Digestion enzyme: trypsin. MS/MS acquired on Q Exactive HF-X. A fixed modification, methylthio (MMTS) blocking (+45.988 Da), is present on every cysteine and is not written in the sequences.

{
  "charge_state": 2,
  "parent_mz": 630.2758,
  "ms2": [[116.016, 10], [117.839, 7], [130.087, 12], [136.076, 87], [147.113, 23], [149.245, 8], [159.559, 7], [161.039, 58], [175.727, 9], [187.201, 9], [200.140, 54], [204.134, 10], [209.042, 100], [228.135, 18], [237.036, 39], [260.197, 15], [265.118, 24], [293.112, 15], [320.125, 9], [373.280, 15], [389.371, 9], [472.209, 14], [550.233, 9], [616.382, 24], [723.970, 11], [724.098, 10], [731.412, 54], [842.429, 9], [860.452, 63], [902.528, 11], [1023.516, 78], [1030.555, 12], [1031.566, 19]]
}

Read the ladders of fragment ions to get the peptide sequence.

Neutral precursor mass: 1258.537 Da, from m/z 630.2758 at charge 2+.

The y-ion series, read from the C-terminus, with a start of 19.018 (water plus a proton):
y1 147.113: +128.095 = K
y2 260.197: +113.084 = L/I
y3 373.280: +113.083 = L/I
y5 616.382: +243.102 = a gap that may be D + K, or D + Q, or E + N, or G + W (this step gives no order)
y6 731.412: +115.030 = D
y7 860.452: +129.040 = E
y8 1023.516: +163.064 = Y
Intact peptide (MH+) less the final y ion: 236.03 = a gap that may be C(+45.99) + S (this step gives no order)

Sequence with mass gaps: {236.03}YED{243.102}LLK. L = Leu or Ile.

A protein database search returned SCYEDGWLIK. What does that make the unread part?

236.03 Da is SC(+45.99), whose residues add up to 236.029.
243.102 Da is GW, whose residues add up to 243.101.
Its calculated mass is 1258.536 Da, and the precursor gives 1258.537.

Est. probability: 99%
Peak labels: 147.113 y1; 260.197 y2; 373.280 y3; 616.382 y5; 731.412 y6; 860.452 y7; 1023.516 y8; 237.036 b2; 130.087 y1-NH3; 209.042 a2; 265.118 internal YE-CO; 293.112 internal YE; 136.076 immonium Y